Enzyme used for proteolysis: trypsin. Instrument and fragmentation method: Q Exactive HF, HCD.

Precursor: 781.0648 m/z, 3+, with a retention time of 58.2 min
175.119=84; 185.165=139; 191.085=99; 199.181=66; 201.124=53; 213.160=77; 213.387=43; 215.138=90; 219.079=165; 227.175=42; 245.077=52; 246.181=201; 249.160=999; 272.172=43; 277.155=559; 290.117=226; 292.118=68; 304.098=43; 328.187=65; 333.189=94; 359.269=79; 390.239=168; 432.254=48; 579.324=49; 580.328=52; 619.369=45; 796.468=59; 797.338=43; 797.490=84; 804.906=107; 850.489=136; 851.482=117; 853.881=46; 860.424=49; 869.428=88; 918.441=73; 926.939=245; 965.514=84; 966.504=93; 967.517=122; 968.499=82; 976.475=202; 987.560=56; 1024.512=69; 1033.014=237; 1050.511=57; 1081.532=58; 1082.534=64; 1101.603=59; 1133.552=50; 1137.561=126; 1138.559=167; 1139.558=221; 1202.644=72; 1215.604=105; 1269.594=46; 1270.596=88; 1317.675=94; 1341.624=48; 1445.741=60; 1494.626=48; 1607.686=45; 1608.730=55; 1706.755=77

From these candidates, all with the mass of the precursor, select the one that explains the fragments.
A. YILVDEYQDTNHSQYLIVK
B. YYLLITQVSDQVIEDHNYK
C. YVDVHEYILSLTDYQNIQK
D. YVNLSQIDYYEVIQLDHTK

Final answer: A, YILVDEYQDTNHSQYLIVK.

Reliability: confident, 99%
Annotation: 246.181: y2, 359.269: y3, 850.489: y7, 987.560: y8, 1101.603: y9, 1202.644: y10, 1317.675: y11, 1445.741: y12, 804.906: y13++, 869.428: y14++, 926.939: y15++, 976.475: y16++, 1033.014: y17++, 277.155: b2, 390.239: b3, 1024.512: b8, 1706.755: b14, 853.881: b14++, 860.424: y14-H2O++, 249.160: a2, 185.165: int(LV-CO), 199.181: int(IL-CO), 213.160: int(LV), 227.175: int(IL), 245.077: int(DE), 328.187: int(LVD)